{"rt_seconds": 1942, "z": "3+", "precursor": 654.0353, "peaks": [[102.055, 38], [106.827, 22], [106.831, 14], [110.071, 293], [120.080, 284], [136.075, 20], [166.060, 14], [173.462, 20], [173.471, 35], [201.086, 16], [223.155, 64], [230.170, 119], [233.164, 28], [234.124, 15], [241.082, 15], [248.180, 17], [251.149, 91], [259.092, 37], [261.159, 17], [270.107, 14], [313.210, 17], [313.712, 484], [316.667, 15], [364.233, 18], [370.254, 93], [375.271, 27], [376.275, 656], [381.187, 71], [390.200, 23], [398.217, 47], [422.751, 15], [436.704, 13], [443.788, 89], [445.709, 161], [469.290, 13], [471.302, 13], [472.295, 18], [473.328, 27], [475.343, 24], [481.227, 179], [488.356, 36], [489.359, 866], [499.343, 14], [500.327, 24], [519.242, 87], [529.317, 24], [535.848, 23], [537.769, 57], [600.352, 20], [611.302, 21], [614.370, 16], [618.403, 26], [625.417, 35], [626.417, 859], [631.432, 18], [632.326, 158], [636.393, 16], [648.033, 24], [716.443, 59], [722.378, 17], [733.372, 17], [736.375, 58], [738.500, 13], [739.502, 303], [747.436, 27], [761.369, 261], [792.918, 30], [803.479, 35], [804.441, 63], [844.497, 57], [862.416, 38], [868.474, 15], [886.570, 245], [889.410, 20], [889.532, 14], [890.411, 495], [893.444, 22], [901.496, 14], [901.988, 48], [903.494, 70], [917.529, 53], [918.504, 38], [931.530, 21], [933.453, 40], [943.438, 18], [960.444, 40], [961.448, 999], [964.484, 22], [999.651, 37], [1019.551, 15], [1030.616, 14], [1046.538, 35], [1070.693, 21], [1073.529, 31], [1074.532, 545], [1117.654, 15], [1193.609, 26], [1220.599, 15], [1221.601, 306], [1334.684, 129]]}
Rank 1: (tmt)-C(cam)ELEEAIFLHLK(tmt)
Certainty: 99%
Lower-ranked matches: -
Theoretical neutral mass: 1959.0905 Da
Intensity explained: 82%
Cleavages seen: 11 of 11
Fragment matches:
- 961.45: b6
- 489.36: y2
- 626.42: y3
- 376.28: y1
- 1074.53: b7
- 890.41: b5
- 313.71: y3 2+
- 1221.60: b8
- 739.50: y4
- 110.07: immonium H
- 120.08: immonium F
- 761.37: b4
- 886.57: y5
- 632.33: b3
- 1334.68: b9
- 230.17: whole tag
- 370.25: y4 2+
- 251.15: int. LH
- 443.79: y5 2+
- 519.24: b2
- 223.16: int. LH-CO
- 736.38: b10 2+
- 398.22: int. FLH
- 933.45: a6
- 102.06: immonium E
- 862.42: a5
- 259.09: int. EE
- 999.65: y6
- 1046.54: a7
- 792.92: b11 2+
- 233.16: int. IF-CO
- 1193.61: a8
- 500.33: y6 2+
- 648.03: parent-H2O 3+
- 390.20: b1
- 535.85: y7 2+
- 1070.69: y7
- 943.44: b6-H2O
- 364.23: int. LHL
- 261.16: int. IF
- 733.37: a4
- 201.09: int. EA
- 241.08: int. EE-H2O

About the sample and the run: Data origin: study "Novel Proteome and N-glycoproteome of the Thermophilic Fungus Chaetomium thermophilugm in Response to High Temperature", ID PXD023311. The biological material was derived from Thermochaetoides thermophila. enzyme=trypsin. Instrument: Q Exactive Plus (fragmentation by HCD).